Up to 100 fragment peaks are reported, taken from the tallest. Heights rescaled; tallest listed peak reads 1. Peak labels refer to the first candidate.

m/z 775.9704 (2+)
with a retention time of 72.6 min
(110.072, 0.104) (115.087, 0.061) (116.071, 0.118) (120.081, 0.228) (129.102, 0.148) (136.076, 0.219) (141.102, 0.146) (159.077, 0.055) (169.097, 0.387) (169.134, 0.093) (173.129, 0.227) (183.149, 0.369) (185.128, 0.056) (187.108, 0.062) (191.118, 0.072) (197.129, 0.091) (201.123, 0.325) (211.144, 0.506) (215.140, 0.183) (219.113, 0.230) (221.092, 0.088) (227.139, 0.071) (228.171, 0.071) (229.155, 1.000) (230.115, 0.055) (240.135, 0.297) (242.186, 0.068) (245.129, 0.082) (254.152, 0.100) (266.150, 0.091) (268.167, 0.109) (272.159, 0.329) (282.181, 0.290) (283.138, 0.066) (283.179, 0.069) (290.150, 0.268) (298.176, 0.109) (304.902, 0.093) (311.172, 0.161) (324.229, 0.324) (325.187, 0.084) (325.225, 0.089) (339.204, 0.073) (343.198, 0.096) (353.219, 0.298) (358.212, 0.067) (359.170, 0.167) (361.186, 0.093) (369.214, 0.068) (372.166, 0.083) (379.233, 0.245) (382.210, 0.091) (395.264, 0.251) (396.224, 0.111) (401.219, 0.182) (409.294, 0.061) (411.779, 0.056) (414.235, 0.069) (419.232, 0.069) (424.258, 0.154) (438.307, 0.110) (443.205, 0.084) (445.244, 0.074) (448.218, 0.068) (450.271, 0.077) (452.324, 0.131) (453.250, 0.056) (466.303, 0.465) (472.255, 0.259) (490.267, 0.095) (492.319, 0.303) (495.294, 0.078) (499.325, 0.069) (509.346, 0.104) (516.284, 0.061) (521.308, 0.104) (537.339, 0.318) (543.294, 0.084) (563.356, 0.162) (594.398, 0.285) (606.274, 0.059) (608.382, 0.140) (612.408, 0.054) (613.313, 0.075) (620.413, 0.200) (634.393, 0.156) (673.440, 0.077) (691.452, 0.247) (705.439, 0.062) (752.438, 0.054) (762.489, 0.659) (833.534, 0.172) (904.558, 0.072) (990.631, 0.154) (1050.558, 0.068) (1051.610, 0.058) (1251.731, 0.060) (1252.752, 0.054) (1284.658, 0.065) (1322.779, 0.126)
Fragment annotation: 229.155 = y(2) | 499.325 = y(5) | 612.408 = y(6) | 411.779 = y(8)²⁺ | 990.631 = y(10) | 201.123 = b(2) | 272.159 = b(3) | 419.232 = b(4) | 490.267 = b(5) | 1251.731 = b(13) | 1322.779 = b(14) | 211.144 = y(2)-H2O | 282.181 = y(3)-H2O | 353.219 = y(4)-H2O | 254.152 = b(3)-H2O | 401.219 = b(4)-H2O | 472.255 = b(5)-H2O | 543.294 = b(6)-H2O | 173.129 = a(2) | 240.135 = internal AAP | 266.150 = internal PAP | 290.150 = internal AFA | 311.172 = internal AAPA | 324.229 = internal PIL | 361.186 = internal AFAA | 379.233 = internal PAPI | 395.264 = internal APIL | 452.324 = internal PILK | 492.319 = internal PAPIL | 594.398 = internal PILKAA | 620.413 = internal PAPILK | 120.081 = imm. F
Best match: SIAFAAPAPILKAAPL (prob. 99%)
Modifications: none
Theoretical neutral mass: 1549.9232 Da
Error: +2.0 ppm
Cleavages seen: 10 of 15
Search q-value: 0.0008
Source protein: Uncharacterized protein (HERILL_LOCUS5641, A0A7R8UKQ7)
Position in protein: 143-158
Stretches of unproven order: S1-I2, P7-A8, P9-I10, K12-A13, P15-L16

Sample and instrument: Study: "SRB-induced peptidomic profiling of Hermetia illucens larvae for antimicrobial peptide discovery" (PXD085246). Biological source: Hermetia illucens. Conditions of this sample: material: whole larvae; time: fifth-instar larvae, 24 h after challenge; treatment: untreated control; extract: 8 M urea lysate, ultrafiltration filtrate (peptides). Digestion enzyme: none used. Mass spectrometer Q Exactive HF-X, fragmentation HCD.